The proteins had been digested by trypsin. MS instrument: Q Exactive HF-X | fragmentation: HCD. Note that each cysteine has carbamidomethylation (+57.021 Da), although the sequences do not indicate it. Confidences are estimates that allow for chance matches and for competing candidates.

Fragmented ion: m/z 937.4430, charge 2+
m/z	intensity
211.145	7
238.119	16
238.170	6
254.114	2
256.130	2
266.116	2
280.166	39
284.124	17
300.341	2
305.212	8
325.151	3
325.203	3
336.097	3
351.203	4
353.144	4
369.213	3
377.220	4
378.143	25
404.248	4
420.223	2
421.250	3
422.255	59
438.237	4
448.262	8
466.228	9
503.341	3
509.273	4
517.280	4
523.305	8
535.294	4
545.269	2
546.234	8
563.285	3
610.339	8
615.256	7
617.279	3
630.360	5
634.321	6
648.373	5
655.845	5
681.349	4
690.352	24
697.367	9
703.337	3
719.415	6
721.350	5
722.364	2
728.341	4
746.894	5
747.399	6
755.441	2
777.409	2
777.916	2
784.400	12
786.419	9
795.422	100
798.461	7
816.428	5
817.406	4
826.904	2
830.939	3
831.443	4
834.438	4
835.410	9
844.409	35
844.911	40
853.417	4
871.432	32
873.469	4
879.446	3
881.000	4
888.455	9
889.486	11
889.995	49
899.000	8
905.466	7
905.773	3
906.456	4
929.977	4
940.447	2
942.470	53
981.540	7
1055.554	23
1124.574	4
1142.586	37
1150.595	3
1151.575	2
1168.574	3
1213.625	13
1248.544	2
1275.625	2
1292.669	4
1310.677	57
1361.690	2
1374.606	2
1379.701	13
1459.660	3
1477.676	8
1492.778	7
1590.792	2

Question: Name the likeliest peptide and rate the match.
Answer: DAPIS[Phospho]PASIASSSSTPSSK[Label:2H(4)]
Estimated probability: 0.99
Runners-up: none in contention

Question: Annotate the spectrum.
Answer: 795.422: y17-H3PO4 2+, 422.255: y4, 1310.677: y14, 942.470: y10, 844.911: y17 2+ 13C, 1142.586: y12, 844.409: y17 2+, 871.432: y9, 378.143: internal PIS[Phospho], 690.352: y15-H3PO4 2+, 1055.554: y11, 284.124: b3, 1379.701: y15-H3PO4, 1213.625: y13, 784.400: y8, 466.228: b5-H3PO4, 697.367: y7, 888.455: p-H3PO4 2+, 835.410: y17-H2O 2+, 546.234: internal PIS[Phospho]PA, 1477.676: y15, 523.305: y5, 610.339: y6, 1492.778: y16-H3PO4, 211.145: internal PI, 905.466: b10-H3PO4, 634.321: b7-H3PO4, 238.170: y2, 747.399: y16-H3PO4 2+ 13C, 746.894: y16-H3PO4 2+, 721.350: b8-H3PO4, 655.845: y14 2+, 1292.669: y14-H2O, 831.443: y18-H3PO4 2+ 13C, 1124.574: y12-H2O, 404.248: y4-H2O, 853.417: y9-H2O, 834.438: b9-H3PO4, 369.213: internal PASI, 830.939: y18-H3PO4 2+, 325.203: y3, 1459.660: y15-H2O, 563.285: b6-H3PO4, 336.097: internal S[Phospho]PA, 266.116: b3-H2O, 256.130: a3

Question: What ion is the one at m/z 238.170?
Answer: Assignment for m/z 238.170: y2, i.e. the last 2 residues (SK), charge 1+.